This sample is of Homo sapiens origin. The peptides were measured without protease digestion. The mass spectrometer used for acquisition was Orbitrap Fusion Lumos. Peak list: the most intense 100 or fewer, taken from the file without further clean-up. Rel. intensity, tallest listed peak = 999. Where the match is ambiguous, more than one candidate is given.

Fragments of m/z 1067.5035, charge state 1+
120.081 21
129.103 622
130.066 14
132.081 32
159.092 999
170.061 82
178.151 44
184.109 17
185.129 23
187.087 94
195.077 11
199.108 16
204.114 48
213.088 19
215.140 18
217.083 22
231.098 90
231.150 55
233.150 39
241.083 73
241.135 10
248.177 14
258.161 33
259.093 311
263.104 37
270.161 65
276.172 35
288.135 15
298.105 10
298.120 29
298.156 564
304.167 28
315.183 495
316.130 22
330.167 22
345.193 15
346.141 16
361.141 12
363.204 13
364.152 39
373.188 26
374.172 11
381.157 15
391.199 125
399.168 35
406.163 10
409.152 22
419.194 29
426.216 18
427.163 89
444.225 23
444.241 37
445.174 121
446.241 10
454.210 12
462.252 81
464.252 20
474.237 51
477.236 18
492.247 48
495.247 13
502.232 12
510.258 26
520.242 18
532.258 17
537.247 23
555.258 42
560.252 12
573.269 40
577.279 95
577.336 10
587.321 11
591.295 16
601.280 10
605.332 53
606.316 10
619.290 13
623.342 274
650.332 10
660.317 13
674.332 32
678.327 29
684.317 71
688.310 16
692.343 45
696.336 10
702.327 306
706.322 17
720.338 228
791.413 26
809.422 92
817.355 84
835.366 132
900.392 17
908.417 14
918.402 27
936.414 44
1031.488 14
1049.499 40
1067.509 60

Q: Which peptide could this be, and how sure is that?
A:
1. EEWKFDTL (99%)

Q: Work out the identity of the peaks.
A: y2 (233.150); y4 (495.247); y5 (623.342); y6 (809.422); b2 (259.093); b3 (445.174); b4 (573.269); b5 (720.338); b6 (835.366); b7 (936.414); y2-H2O (215.140); y3-H2O (330.167); y4-H2O (477.236); y5-H2O (605.332); y5-NH3 (606.316); y6-H2O (791.413); b4-H2O (555.258); b5-H2O (702.327); b6-H2O (817.355); b7-H2O (918.402); a2 (231.098); a5 (692.343); a7 (908.417); parent-H2O (1049.499); parent (1067.509); internal-DT (217.083); internal-KF-CO (248.177); internal-FD (263.104); internal-KF (276.172); internal-EW-CO (288.135); internal-EW-H2O (298.120); internal-WK (315.183); internal-EW (316.130); internal-FDT-H2O (346.141); internal-FDT (364.152); internal-KFD (391.199); internal-EWK-H2O (426.216); internal-EWK (444.225); internal-WKF (462.252); internal-KFDT (492.247); internal-WKFD (577.279); internal-EWKF (591.295); imm(F) (120.081); imm(W) (159.092)

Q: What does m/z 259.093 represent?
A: Peak m/z 259.093 -> b2: the first 2 residues (EE), charge 1+.